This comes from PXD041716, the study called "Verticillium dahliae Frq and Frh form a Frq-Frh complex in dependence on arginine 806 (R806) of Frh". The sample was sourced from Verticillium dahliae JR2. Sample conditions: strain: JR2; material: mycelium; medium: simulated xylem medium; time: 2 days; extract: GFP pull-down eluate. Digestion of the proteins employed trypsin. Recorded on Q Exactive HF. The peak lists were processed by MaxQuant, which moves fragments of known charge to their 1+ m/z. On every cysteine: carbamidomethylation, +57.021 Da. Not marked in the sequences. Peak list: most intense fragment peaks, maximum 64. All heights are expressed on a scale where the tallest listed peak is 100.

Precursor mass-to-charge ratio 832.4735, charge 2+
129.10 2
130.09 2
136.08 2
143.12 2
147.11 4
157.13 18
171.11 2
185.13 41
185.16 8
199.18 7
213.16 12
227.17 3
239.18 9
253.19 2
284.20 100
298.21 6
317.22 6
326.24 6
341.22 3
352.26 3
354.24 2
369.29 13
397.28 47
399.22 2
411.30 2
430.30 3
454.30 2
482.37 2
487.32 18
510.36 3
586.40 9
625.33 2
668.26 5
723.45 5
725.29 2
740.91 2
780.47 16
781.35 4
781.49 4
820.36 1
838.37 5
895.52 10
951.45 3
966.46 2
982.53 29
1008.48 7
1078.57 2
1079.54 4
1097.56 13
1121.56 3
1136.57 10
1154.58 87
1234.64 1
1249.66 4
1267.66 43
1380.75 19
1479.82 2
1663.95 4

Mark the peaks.
b3 284.20; y12 1154.58; b4 397.28; y13 1267.66; b2 185.13; y10 982.53; y14 1380.75; y5 487.32; a2 157.13; y8 780.47; y11 1097.56; a4 369.29; internal IV 213.16; y12-18 1136.57; y6 586.40; internal IV-28 185.16; internal LI-28 199.18; internal IVL 326.24; y3 317.22; y7 723.45; y1 147.11; y13-18 1249.66; prec 1663.95; y11-18 1079.54; b5 510.36; internal GLGI 341.22; internal LI 227.17; y4 430.30; y1-17 130.09; y15 1479.82; y1-18 129.10; internal LIGD 399.22; a5 482.37; internal IG 171.11; y13-18^2+ 625.33; internal IG-28 143.12; b13 1234.64

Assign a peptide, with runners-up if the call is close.
AIVLIGDSN[Deamidated]GHVGLGIK
Posterior probability: 0.98